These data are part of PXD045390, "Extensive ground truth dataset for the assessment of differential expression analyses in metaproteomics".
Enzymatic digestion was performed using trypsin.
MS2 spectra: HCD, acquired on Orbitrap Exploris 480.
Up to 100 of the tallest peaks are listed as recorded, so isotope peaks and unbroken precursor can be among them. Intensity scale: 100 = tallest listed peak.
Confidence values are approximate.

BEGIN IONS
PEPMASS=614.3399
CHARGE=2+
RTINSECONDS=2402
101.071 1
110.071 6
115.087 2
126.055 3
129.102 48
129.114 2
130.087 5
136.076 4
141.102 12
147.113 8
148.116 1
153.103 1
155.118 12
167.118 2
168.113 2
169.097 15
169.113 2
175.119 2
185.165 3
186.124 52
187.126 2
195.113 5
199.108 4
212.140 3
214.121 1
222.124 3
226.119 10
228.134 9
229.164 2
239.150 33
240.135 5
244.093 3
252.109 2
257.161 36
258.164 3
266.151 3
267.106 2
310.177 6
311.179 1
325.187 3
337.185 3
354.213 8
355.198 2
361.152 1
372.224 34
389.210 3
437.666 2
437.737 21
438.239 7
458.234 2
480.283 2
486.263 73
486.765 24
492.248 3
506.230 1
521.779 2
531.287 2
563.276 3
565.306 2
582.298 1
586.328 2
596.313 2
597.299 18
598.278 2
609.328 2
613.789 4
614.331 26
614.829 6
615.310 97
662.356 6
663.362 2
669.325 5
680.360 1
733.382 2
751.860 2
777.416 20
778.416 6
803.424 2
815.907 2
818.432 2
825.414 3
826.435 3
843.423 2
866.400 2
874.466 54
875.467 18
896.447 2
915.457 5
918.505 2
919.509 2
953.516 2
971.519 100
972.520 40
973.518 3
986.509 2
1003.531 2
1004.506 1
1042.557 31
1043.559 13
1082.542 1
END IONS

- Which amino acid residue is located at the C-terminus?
  Lysine, i.e. K.

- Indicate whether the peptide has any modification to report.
  The answer is no.

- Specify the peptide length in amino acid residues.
  12 residues in total.

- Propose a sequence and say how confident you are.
  GKAPPPAEAVYK
P(correct): 99%

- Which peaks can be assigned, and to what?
  129.102 -> y_1-18 | 130.087 -> y_1-17 | 136.076 -> imm Y | 147.113 -> y_1 | 148.116 -> y_1 isotope | 167.118 -> internal-PP-28 | 168.113 -> b_2-18 | 169.097 -> b_2-17 | 186.124 -> b_2 | 187.126 -> b_2 isotope | 195.113 -> internal-PP | 229.164 -> a_3 | 239.150 -> b_3-18 | 240.135 -> b_3-17 | 257.161 -> b_3 | 258.164 -> b_3 isotope | 266.151 -> b_6-17^2+ | 310.177 -> y_2 | 311.179 -> y_2 isotope | 337.185 -> b_4-17 | 354.213 -> b_4 | 389.210 -> y_7^2+ | 437.737 -> y_8^2+ | 438.239 -> y_8^2+ isotope | 480.283 -> y_4 | 486.263 -> y_9^2+ | 486.765 -> y_9^2+ isotope | 492.248 -> internal-PPPAE | 521.779 -> y_10^2+ | 531.287 -> b_6-17 | 609.328 -> y_5 | 662.356 -> y_6-18 | 663.362 -> y_6-18 isotope | 680.360 -> y_6 | 777.416 -> y_7 | 778.416 -> y_7 isotope | 874.466 -> y_8 | 875.467 -> y_8 isotope | 918.505 -> b_10 | 919.509 -> b_10 isotope | 953.516 -> y_9-18 | 971.519 -> y_9 | 972.520 -> y_9 isotope | 973.518 -> y_9 2nd isotope | 1042.557 -> y_10 | 1043.559 -> y_10 isotope

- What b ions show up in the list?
  b2, b3, b4 and b10.

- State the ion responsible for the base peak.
  The peak at m/z 971.519 comes from y_9, that is, the last 9 residues (PPPAEAVYK), charge 1+.